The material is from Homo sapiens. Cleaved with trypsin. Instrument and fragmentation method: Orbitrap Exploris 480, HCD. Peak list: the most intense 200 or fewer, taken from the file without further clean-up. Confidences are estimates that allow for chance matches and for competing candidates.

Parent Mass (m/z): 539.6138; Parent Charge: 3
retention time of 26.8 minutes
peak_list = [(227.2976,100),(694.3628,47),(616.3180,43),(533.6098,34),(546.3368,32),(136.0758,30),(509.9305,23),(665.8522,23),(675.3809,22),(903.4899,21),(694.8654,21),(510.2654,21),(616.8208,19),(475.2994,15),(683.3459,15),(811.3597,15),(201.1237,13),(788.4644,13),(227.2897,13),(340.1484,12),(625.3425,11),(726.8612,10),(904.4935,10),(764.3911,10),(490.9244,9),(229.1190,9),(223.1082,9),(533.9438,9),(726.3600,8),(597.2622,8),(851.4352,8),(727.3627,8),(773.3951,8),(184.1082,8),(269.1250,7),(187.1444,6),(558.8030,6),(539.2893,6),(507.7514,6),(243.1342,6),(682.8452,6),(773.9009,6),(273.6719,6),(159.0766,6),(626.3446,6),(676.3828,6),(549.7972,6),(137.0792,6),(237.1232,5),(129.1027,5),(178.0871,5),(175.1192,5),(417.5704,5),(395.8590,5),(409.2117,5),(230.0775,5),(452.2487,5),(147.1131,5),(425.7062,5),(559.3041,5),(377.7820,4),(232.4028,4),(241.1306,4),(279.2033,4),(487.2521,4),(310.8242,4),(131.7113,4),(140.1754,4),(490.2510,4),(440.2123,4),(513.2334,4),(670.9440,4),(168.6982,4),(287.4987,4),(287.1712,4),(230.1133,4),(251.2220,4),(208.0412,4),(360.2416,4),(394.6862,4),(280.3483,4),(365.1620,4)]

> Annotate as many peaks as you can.
147.1131 = y1 +K, 475.2994 = y4 +ATR, 546.3368 = y5 +A, 273.6719 = y5++, 675.3809 = y6 +E, 788.4644 = y7 +L, 903.4899 = y8 +D, 452.2487 = y8++, 558.8030 = y10++ +NV, 616.3180 = y11++ +D, 665.8522 = y12++ +V, 694.3628 = y13++ +G, 773.3951 = y15++ +GT, 230.1133 = b3 +AGT, 129.1027 = y1-H2O, 549.7972 = y10-H2O++, 764.3911 = y15-H2O++, 269.1250 = b4-H2O, 597.2622 = b7-H2O, 811.3597 = b9-H2O, 726.8612 = b15-H2O++, 533.6098 = prec-H2O+++, 159.0766 = internal GT, 201.1237 = internal DL-CO, 229.1190 = internal DL, 230.0775 = internal DN, 243.1342 = internal LE, 533.9438 = prec-H2O+++ isotope, 559.3041 = y10++ isotope, 616.8208 = y11++ isotope, 676.3828 = y6 isotope, 694.8654 = y13++ isotope, 727.3627 = b15-H2O++ isotope, 773.9009 = y15++ isotope, 904.4935 = y8 isotope

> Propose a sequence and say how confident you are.
AGTGVDNVDLEAATRK
Confidence in the match: 99%
Runners-up: none close

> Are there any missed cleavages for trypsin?
After R15; 1 in total.

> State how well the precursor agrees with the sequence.
Theoretical m/z 539.6128; mass error +1.9 ppm.